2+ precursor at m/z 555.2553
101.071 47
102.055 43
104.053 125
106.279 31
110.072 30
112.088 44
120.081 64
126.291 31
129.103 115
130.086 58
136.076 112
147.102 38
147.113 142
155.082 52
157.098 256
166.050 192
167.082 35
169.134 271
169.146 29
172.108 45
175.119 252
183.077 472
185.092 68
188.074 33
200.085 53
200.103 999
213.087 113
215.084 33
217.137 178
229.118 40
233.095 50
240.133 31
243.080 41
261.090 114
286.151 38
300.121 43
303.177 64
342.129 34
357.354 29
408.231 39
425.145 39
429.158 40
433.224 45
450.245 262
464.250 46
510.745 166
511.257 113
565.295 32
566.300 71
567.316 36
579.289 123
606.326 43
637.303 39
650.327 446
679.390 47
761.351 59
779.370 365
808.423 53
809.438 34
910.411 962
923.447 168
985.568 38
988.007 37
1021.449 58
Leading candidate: AQMEAEFQR
Assignment confidence: very high, 99%
Cleavages seen: 7 of 8; Order taken from the database: A1-Q2
Fragment ions:
175.119,y1 +R
303.177,y2 +Q
450.245,y3 +F
579.289,y4 +E
650.327,y5 +A
779.370,y6 +E
910.411,y7 +M
200.103,b2 +AQ
286.151,y2-NH3
433.224,y3-NH3
761.351,y6-H2O
1021.449,y8-NH3
183.077,b2-NH3
172.108,a2
233.095,ME-CO internal
243.080,ME-H2O internal
261.090,ME internal
101.071,imm. Q
102.055,imm. E
104.053,imm. M
112.088,imm. R-NH3
120.081,imm. F

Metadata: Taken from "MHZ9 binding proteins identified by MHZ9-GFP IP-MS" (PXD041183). The origin of the sample is Oryza sativa. Experimental condition: material: etiolated seedlings; treatment: ethylene; dose: 10 μL/L; time: 8 h ethylene, 2-day-old seedlings; extract: GFP-Trap immunoprecipitation. Digested with trypsin. The experiment used Q Exactive as its mass spectrometer.